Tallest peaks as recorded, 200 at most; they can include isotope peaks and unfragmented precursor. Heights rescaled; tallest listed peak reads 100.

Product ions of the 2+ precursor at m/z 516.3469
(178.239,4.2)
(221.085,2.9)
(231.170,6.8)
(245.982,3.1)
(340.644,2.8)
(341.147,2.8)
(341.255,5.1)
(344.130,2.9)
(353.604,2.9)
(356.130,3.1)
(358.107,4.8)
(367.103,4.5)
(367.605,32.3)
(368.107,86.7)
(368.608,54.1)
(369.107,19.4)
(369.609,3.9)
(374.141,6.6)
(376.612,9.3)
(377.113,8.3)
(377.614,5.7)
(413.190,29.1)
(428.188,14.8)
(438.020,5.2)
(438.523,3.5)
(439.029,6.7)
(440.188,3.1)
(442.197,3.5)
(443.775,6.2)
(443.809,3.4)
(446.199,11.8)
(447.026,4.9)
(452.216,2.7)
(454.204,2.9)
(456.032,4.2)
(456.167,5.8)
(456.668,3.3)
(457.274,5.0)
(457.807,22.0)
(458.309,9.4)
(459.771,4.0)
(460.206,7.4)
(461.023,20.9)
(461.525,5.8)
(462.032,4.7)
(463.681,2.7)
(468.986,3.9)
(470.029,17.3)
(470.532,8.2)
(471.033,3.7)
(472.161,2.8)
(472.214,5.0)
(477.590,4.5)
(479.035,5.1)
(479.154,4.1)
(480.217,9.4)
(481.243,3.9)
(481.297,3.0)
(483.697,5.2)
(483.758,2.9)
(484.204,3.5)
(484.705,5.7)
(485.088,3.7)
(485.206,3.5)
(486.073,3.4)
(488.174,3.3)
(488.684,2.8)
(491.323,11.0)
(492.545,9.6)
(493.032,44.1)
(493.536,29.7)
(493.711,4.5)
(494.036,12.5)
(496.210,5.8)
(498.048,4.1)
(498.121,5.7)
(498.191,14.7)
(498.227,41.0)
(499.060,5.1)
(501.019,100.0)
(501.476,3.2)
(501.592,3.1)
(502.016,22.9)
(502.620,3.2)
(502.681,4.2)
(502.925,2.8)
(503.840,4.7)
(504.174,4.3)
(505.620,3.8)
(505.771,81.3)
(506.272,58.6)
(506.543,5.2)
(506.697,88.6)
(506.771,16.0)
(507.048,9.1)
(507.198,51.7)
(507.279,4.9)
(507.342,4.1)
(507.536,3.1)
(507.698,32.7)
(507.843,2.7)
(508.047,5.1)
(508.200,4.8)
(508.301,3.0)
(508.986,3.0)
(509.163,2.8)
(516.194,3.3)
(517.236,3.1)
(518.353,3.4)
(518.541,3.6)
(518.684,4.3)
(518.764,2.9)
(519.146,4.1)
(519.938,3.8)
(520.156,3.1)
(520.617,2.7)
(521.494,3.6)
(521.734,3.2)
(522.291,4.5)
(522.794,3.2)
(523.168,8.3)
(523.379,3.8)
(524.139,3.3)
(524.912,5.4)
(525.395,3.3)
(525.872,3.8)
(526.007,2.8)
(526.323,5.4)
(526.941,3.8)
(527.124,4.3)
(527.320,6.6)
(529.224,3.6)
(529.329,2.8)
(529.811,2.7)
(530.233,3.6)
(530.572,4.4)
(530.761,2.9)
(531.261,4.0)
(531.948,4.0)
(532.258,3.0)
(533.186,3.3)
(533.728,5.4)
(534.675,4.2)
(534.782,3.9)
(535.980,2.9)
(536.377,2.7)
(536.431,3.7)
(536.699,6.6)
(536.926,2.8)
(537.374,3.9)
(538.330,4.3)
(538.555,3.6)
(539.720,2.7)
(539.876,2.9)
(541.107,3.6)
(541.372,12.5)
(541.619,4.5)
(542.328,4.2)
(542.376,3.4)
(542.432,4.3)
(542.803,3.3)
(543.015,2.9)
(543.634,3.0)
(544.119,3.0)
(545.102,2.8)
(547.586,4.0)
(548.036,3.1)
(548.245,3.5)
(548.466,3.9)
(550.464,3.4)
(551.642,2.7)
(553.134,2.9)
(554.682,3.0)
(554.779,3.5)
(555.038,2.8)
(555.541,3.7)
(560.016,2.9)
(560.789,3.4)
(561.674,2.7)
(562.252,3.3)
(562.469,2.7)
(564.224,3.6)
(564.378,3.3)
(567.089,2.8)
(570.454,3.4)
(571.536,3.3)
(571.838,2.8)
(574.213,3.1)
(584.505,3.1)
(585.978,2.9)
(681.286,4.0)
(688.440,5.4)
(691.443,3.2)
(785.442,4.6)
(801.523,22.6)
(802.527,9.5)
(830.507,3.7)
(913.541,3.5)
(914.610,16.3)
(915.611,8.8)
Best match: KVISLFILV (90%)
Mods: none | Molecular formula: C52H90N10O11 | Monoisotopic mass: 1030.6791 Da | Mass error: +0.2 ppm | Matched intensity: 9% | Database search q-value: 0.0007 | From protein: Complement component C7 (C7, P10643) | Position in protein: 2-10 | Protein's organism: Homo sapiens
Fragment ions: 801.52 b7+, 457.81 b8++, 914.61 b8+, 541.37 b5+, 491.32 y4+, 802.53 b7+ 13C, 458.31 b8++ 13C, 915.61 b8+ 13C, 231.17 y2+, 688.44 b6+, 341.26 b3+, 507.34 parent-H2O++, 542.38 b5+ 13C, 691.44 y6+, 507.84 parent-H2O++ 13C

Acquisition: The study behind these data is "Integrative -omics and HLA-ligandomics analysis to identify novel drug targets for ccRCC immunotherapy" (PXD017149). The sample comes from Homo sapiens. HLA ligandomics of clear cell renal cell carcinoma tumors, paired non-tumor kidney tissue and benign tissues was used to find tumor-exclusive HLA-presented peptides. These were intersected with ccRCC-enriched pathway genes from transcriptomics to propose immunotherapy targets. Recorded for this sample: material: non-tumor kidney tissue; clinical group: non-tumor tissue of ccRCC patient. The analysis was done without digesting the sample with a protease. Fragmentation: CID; instrument: LTQ Orbitrap.